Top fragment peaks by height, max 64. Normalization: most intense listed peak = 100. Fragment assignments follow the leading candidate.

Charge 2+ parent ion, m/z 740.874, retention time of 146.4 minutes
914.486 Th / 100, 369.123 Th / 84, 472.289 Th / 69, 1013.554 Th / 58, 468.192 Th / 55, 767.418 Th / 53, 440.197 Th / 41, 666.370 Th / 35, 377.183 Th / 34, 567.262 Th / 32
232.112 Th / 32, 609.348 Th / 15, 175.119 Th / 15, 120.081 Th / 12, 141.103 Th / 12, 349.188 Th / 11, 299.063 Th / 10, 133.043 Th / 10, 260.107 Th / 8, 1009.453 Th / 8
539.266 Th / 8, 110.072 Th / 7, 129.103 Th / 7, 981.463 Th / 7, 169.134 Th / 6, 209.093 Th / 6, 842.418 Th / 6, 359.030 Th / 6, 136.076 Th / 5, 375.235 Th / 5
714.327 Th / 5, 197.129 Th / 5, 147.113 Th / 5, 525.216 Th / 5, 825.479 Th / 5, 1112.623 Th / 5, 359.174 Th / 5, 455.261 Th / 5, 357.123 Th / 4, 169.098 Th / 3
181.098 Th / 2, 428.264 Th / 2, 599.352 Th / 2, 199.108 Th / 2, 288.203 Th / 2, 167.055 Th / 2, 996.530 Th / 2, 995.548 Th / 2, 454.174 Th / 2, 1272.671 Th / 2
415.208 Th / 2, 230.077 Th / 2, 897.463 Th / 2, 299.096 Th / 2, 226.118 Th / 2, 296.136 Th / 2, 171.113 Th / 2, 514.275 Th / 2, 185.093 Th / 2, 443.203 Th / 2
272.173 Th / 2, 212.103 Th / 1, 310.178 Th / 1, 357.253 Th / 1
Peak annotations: y1 +R = 175.119 | y2 +L = 288.203 | y3 +S = 375.235 | y4 +P = 472.289 | y5 +H = 609.348 | y6 +G = 666.370 | y7 +T = 767.418 | y8 +F = 914.486 | y9 +V = 1013.554 | y10 +V = 1112.623 | b2 +(-17.03)-QP = 209.093 | b3 +C(+57.02) = 369.123 | b4 +V = 468.192 | b5 +V = 567.262 | b6 +F = 714.327 | b9 +TGH = 1009.453 | y4-NH3 = 455.261 | y8-NH3 = 897.463 | y9-H2O = 995.548 | y9-NH3 = 996.530 | a2 = 181.098 | a4 = 440.197 | a5 = 539.266 | a9 = 981.463 | internal PS = 185.093 | internal C(+57.02)V-CO = 232.112 | internal C(+57.02)V = 260.107 | internal TGH = 296.136 | internal C(+57.02)VV = 359.174 | internal FTGH = 443.203 | imm H = 110.072 | imm F = 120.081 | imm C(cam) = 133.043
Best hit: (-17.03)-QPC(+57.02)VVFTGHPSLR
Confidence: 99%
Elemental formula: C66H101N19O18S; Calculated mass: 1479.7293 Da; Cleavages seen: 11 of 12; Residues whose order the peaks leave open: Q1-P2

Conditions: The analysed material came from Homo sapiens. The sample: strain: HEK293T; material: cells; method: Q Exactive, data-dependent MS/MS. Protease: trypsin. Peptides were fragmented with HCD.